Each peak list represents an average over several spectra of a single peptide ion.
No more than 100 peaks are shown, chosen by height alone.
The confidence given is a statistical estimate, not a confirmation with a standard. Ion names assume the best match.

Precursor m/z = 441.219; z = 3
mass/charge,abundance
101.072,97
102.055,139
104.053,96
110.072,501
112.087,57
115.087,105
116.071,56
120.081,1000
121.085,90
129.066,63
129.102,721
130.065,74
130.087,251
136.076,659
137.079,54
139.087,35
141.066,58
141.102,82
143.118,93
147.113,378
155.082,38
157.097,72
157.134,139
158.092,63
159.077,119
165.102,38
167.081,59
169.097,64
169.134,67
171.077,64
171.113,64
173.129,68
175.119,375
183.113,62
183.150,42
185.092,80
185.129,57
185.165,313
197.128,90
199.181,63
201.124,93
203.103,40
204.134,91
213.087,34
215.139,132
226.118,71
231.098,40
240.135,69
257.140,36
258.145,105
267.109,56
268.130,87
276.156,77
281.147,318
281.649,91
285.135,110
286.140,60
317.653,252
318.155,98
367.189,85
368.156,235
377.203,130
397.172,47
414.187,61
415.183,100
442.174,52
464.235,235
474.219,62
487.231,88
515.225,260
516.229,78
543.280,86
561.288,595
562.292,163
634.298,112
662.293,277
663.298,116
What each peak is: 102.055 [imm(E)], 110.072 [imm(H)], 120.081 [imm(F)], 121.085 [imm(F) isotope], 129.102 [y(1)-H2O], 130.087 [y(1)-NH3], 147.113 [y(1)], 157.097 [int. PS-CO], 167.081 [int. PS-H2O], 169.134 [int. VP-CO], 185.092 [int. PS], 197.128 [int. VP], 203.103 [a(2)], 213.087 [b(2)-H2O], 231.098 [b(2)], 257.140 [int. HF-CO], 258.145 [y(2)-H2O], 267.109 [int. EH], 268.130 [int. PST-H2O], 276.156 [y(2)], 281.147 [y(5) 2+], 281.649 [y(5) 2+ isotope], 285.135 [int. HF], 286.140 [int. PST], 368.156 [b(3)], 377.203 [y(3)], 415.183 [int. PSTE], 464.235 [y(4)], 487.231 [a(4)], 515.225 [b(4)], 516.229 [b(4) isotope], 543.280 [y(5)-H2O], 561.288 [y(5)], 562.292 [y(5) isotope], 634.298 [a(5)], 662.293 [b(5)], 663.298 [b(5) isotope]
Matches:
1. TEHFFVPSTEK (confidence 0.99)
PTMs: none | Elemental formula: C61H88N14O19 | Bonds covered: 9 of 10 | Protein match: 23S rRNA 5-hydroxycytidine C2501 synthase (rlhA, P76104) | Location: 280-290 | Order taken from the database: T1-E2

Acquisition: Taxonomy: Escherichia coli. The technique used to fragment the peptides was HCD.